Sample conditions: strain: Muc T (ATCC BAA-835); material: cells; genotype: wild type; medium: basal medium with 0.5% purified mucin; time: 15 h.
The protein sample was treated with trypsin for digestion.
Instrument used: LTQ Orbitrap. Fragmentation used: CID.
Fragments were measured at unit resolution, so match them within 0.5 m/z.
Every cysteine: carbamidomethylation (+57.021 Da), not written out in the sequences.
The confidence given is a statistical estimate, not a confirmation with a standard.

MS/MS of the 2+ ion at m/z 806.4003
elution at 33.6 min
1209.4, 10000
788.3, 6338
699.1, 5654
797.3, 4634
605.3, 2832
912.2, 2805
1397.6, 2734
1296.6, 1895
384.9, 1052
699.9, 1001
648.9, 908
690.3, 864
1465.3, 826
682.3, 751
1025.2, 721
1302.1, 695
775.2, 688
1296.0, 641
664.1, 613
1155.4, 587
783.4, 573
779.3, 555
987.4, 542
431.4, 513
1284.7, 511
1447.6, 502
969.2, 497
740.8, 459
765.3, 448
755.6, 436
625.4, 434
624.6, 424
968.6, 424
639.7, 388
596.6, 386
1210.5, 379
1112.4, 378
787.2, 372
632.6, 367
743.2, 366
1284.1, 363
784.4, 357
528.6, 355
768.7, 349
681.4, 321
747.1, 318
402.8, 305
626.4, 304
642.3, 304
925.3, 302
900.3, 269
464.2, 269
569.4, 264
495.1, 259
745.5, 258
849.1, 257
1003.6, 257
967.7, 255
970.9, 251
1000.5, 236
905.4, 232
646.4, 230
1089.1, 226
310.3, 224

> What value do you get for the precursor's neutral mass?
(m/z − 1.00728) × 2 = 1610.786 Da.

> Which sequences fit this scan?
1. TLTSPSLTGEWEYK - 99%

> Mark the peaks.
{"y7": 912.2, "y8": 1025.2, "y9": 1112.4, "y10": 1209.4, "y10(2+)": 605.3, "y11": 1296.6, "y11(2+)": 648.9, "y12": 1397.6, "y12(2+)": 699.1, "b10": 987.4, "b13": 1465.3, "y12-H2O(2+)": 690.3, "b4-H2O": 384.9, "b7-H2O": 682.3, "b8-H2O": 783.4, "b10-H2O": 969.2, "b11-H2O": 1155.4, "b13-H2O": 1447.6, "p-H2O(2+)": 797.3, "b8-H2O 13C": 784.4, "y10 13C": 1210.5}